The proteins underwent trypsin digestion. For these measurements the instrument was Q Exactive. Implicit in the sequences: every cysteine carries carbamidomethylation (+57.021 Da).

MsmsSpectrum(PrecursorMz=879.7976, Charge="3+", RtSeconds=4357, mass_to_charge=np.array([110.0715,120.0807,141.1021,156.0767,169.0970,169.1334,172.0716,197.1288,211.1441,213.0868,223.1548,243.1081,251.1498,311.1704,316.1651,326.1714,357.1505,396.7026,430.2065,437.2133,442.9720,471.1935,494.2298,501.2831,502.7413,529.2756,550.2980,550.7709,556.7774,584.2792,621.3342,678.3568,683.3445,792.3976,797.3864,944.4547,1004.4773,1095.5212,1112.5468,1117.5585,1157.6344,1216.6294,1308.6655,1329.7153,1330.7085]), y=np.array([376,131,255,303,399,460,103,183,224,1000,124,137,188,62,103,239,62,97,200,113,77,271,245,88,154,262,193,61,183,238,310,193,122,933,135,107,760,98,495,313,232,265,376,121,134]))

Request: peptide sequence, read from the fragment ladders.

Given a precursor m/z of 879.7976 and a charge of 3+, the neutral mass equals 2636.371 Da.

y series from the C-terminal end, starting value H2O + H+ (19.018):
y1 156.0767: +137.0589 = H
y2 243.1081: +87.0314 = S
y? 357.1505: +114.0424 = perhaps N, or G + G
y? 471.1935: +114.0430 = N
y? 584.2792: +113.0857 = L/I
y? 683.3445: +99.0653 = V
y? 797.3864: +114.0419 = N
y? 944.4547: +147.0683 = F
y? 1112.5468: +168.0921 = a gap that may be A + P (this step gives no order)
y? 1308.6655: +196.1187 = a gap that may be P + V (this step gives no order)
MH+ minus the last y ion: 1328.71 = a gap that this step does not resolve

From a start of one proton (1.007), the b ions read from the N-terminal end:
b2 251.1498: +250.1425 = a gap that may be H + L/I (this step gives no order)
b? 437.2133: +186.0635 = a gap that may be W, or A + D, or E + G (this step gives no order)
b? 550.2980: +113.0847 = L/I
b? 621.3342: +71.0362 = A
b? 678.3568: +57.0226 = G
b? 792.3976: +114.0408 = N
b? 1004.4773: +212.0797 = a gap that may be D + P (this step gives no order)
b? 1117.5585: +113.0812 = L/I
b? 1216.6294: +99.0709 = V
b? 1329.7153: +113.0859 = L/I

So far the sequence reads [250.1425][186.0635]LAGN[212.0797]LVL[196.1187][168.0921]FNVLN[114.0424]SH, with masses in place of the unread parts. Read L as L or I.

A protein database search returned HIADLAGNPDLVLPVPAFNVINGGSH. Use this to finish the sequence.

HI accounts for the 250.1425 gap (calc. 250.143).
AD accounts for the 186.0635 gap (calc. 186.064).
PD accounts for the 212.0797 gap (calc. 212.080).
PV accounts for the 196.1187 gap (calc. 196.121).
PA accounts for the 168.0921 gap (calc. 168.090).
GG accounts for the 114.0424 gap (calc. 114.043).
Peptide mass: 2636.371 Da (calculated).

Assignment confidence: almost certain
Peak labels: 110.0715 imm. H | 120.0807 imm. F | 141.1021 internal PA-CO | 156.0767 y1 | 169.0970 internal PA | 169.1334 internal PV-CO | 172.0716 internal GN | 197.1288 internal PV | 211.1441 internal LP | 213.0868 internal PD | 223.1548 a2 | 243.1081 y2 | 251.1498 b2 | 311.1704 b6^2 | 316.1651 internal PAF | 326.1714 internal PDL | 357.1505 y4 | 396.7026 b8^2 | 430.2065 internal PAFN | 437.2133 b4 | 471.1935 y5 | 494.2298 b10-NH3^2 | 502.7413 b10^2 | 529.2756 internal PAFNV | 550.2980 b5 | 550.7709 b11-NH3^2 | 556.7774 y11^2 | 584.2792 y6 | 621.3342 b6 | 678.3568 b7 | 683.3445 y7 | 792.3976 b8 | 797.3864 y8 | 944.4547 y9 | 1004.4773 b10 | 1095.5212 y11-NH3 | 1112.5468 y11 | 1117.5585 b11 | 1216.6294 b12 | 1308.6655 y13 | 1329.7153 b13 | 1330.7085 b13 iso1